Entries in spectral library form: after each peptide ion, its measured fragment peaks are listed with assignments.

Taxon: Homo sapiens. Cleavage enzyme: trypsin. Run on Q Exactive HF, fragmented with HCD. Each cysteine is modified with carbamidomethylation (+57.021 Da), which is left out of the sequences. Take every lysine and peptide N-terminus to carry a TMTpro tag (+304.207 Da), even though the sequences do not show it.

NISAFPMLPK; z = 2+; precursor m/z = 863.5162
1570.9152 / 9
1565.9232 / 12
1564.8958 / 6
1178.6581 / 9 = b8
1119.6379 / 5
1065.5747 / 13 = b7
1036.6210 / 5 = y6
895.5211 / 8
889.5516 / 32 = y5
837.4808 / 48 = b5
831.5660 / 7
809.4862 / 12 = a5
782.4391 / 9
774.5414 / 6
764.4643 / 6
701.4902 / 10
690.4118 / 39 = b4
672.4008 / 7 = b4-18
665.3963 / 7
662.4124 / 8 = a4
661.4574 / 13 = y3
619.3749 / 29 = b3
607.4105 / 8
588.4050 / 12
566.3258 / 5
548.3737 / 100 = y2
532.3427 / 17 = b2
504.3474 / 9 = a2
489.3368 / 13
465.3363 / 6
451.3205 / 24 = y1
419.2579 / 38 = b1
418.2992 / 9
388.2880 / 7
376.2526 / 11
305.2148 / 18 = intact tag
233.1807 / 16
232.1773 / 6
230.1706 / 19
229.1011 / 5 = internal PM
Probability correct: 99%

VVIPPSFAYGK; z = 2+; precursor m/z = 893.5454
1631.9668 / 14
1630.9749 / 9
1626.9371 / 6
1625.9565 / 11
1624.9645 / 9
1283.7357 / 6 = y9
1170.6500 / 93 = y8
1073.5991 / 14 = y7
1015.5327 / 7
1010.5123 / 7
1009.5144 / 4
976.5421 / 7 = y6
941.4885 / 4
889.5170 / 8 = y5
765.4812 / 4
742.4443 / 10 = y4
737.5186 / 4
671.4059 / 22 = y3
663.3137 / 6 = internal PPSFAY
635.3208 / 5
618.4152 / 6
616.4365 / 76 = b3
588.4421 / 13 = a3
585.8287 / 15 = y8(2+)
564.4041 / 4
548.3157 / 5
508.3423 / 25 = y2
505.3311 / 5
503.3521 / 100 = b2
500.2523 / 6 = internal PPSFA
475.3570 / 7 = a2
451.3206 / 29 = y1
404.2834 / 76 = b1
392.2466 / 7
376.2884 / 27 = a1
362.2374 / 5
305.2149 / 23 = intact tag
233.1807 / 13
230.1706 / 17
230.1144 / 6
Probability correct: 99%

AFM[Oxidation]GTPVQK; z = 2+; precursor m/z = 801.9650
1448.8141 / 19
1447.8289 / 14
1445.8118 / 13
1442.7980 / 40
1441.8054 / 17
1383.8025 / 11
1378.7863 / 39
1377.7872 / 21
1019.6516 / 25
1016.6077 / 9 = y7-64
960.5477 / 10 = b7-64
933.5710 / 14 = y6
866.4169 / 17
863.5287 / 10
828.4243 / 13 = b5
775.5028 / 74 = y4
769.9651 / 74 = precursor-64(2+)
764.4283 / 26 = b5-64
737.5178 / 55
709.5222 / 10
647.4061 / 10
584.2836 / 100
579.3801 / 36 = y2
523.3209 / 25 = b2
510.3292 / 44
495.3257 / 33 = a2
487.2306 / 20
451.3206 / 57 = y1
418.2990 / 17
406.2624 / 14
388.2881 / 17
376.2519 / 49 = b1
369.2624 / 10
348.2570 / 13 = a1
323.1716 / 10
305.2146 / 45 = intact tag
233.1806 / 34
232.1773 / 13
230.1705 / 33
226.1190 / 11
Probability correct: 99%